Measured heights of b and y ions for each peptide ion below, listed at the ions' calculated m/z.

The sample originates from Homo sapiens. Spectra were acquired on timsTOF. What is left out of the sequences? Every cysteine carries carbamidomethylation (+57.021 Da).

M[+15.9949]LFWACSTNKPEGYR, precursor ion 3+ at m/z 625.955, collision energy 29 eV
261.127|66 "b2"
408.195|53 "b3"
594.274|83 "b4"
606.277|100 "y10++"
621.299|68 "y5"
641.796|62 "y11++"
665.312|84 "b5"
734.836|58 "y12++"
749.394|51 "y6"
808.370|80 "y13++"
863.437|58 "y7"
1282.584|75 "y11"

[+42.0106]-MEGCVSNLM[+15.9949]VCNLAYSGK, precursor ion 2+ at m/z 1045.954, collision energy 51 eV
303.101|60 "b2"
360.122|100 "b3"
525.267|70 "y5"
752.394|70 "y7"
912.424|77 "y8"
1271.612|35 "y11"
1385.655|49 "y12"

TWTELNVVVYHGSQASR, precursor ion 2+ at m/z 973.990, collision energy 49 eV
288.134|61 "b2"
389.182|57 "b3"
518.225|50 "b4"
605.300|50 "y6"
742.359|50 "y7"
745.352|41 "b6"
905.422|100 "y8"
1004.491|68 "y9"
1103.559|45 "y10"

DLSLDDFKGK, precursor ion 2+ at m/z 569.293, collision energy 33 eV
204.134|15 "y2"
229.118|12 "b2"
316.150|19 "b3"
332.229|14 "y3"
479.298|39 "y4"
544.261|11 "b5"
594.325|56 "y5"
659.288|11 "b6"
709.352|87 "y6"
806.357|19 "b7"
822.436|43 "y7"
909.468|100 "y8"
1022.552|6 "y9"

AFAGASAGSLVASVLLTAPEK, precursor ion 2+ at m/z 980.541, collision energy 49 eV
373.208|70 "y3"
444.245|100 "y4"
633.299|13 "b8"
720.331|56 "b9"
771.461|87 "y7"
833.415|73 "b10"
1028.599|83 "y10"
1127.667|56 "y11"

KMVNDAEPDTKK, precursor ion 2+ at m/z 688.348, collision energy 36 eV
376.255|46 "y3"
588.281|54 "b5"
588.335|60 "y5"
659.318|43 "b6"
717.378|31 "y6"
788.361|98 "b7"
788.415|50 "y7"
903.442|33 "y8"
1000.440|42 "b9"
1017.485|45 "y9"
1101.488|100 "b10"
1116.553|9 "y10"
1229.583|35 "b11"

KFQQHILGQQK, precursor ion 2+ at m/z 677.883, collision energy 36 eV
404.229|42 "b3"
532.288|47 "b4"
573.336|49 "y5"
669.347|52 "b5"
686.420|71 "y6"
782.431|47 "b6"
823.478|80 "y7"
895.515|57 "b7"
951.537|41 "y8"
1079.596|29 "y9"
1226.664|100 "y10"

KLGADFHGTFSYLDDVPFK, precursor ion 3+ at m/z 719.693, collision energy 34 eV
391.234|61 "y3"
413.714|36 "b8++"
485.272|88 "b5"
490.302|11 "y4"
581.288|86 "b11++"
605.329|21 "y5"
632.340|47 "b6"
662.820|78 "b12++"
720.356|58 "y6"
1014.989|82 "y18++"
1083.536|100 "y9"

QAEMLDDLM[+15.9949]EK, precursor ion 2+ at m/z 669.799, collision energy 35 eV
423.191|86 "y3"
460.186|78 "b4"
536.275|68 "y4"
651.302|67 "y5"
766.329|100 "y6"
879.413|77 "y7"
916.408|29 "b8"
1010.453|13 "y8"
1139.496|62 "y9"
1210.533|70 "y10"